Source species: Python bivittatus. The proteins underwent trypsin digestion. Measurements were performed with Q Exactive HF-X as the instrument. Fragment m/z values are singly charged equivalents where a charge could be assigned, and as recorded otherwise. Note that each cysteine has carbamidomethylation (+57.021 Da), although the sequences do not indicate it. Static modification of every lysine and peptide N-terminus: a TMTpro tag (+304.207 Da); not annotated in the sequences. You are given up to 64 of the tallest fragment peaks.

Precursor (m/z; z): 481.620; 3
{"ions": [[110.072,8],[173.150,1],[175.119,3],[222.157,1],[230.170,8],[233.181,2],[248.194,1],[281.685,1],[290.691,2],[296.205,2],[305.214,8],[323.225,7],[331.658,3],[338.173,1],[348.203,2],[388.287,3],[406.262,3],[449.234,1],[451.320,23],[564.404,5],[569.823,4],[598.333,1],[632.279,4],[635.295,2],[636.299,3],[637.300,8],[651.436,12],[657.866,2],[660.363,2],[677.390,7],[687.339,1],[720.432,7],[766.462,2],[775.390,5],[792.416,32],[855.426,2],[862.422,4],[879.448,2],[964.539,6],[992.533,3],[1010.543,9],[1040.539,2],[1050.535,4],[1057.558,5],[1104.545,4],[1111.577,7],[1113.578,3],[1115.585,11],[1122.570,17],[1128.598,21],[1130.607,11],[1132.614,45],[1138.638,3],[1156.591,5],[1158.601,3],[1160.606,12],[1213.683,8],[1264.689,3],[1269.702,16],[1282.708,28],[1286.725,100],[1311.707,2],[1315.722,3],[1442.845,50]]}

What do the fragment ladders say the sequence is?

The precursor ion at m/z 481.620 carries charge 3+, so its neutral mass is 1441.838 Da.

Stepping through the y ions from the C-terminus, beginning from water plus a proton (19.018):
y1 451.320: +432.302 = K(+304.21)
y2 564.404: +113.084 = L/I
y3 651.436: +87.032 = S
y4 766.462: +115.026 = D
Between the last y ion and the whole peptide (MH+): 676.38 = possibly W + W, after taking off the terminal +304.21

b ions, from the N-terminus, starting at a proton (1.007):
b1 406.262: +405.255 = T with the terminal +304.21
b3 677.390: +271.128 = a mass that would fit D + R
b4 792.416: +115.026 = D
b5 879.448: +87.032 = S
b6 992.533: +113.085 = L/I
Subtract the last b ion from the whole peptide (MH+, less water): 432.30 = K(+304.21)

Reading, N- to C-terminus: T{271.128}DSLK (unresolved stretches are given as masses). L = Leu or Ile.

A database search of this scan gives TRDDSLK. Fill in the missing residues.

271.128: RD, 271.128 by calculation
The peptide's calculated mass is 1441.839 Da.

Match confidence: 99%
Fragment matches: 281.69 = b2++, 305.21 = tag ion, 406.26 = b1, 451.32 = y1, 564.40 = y2, 651.44 = y3, 660.36 = b3-NH3, 677.39 = b3, 766.46 = y4, 775.39 = b4-NH3, 792.42 = b4, 862.42 = b5-NH3, 879.45 = b5, 964.54 = a6, 992.53 = b6, 1442.85 = precursor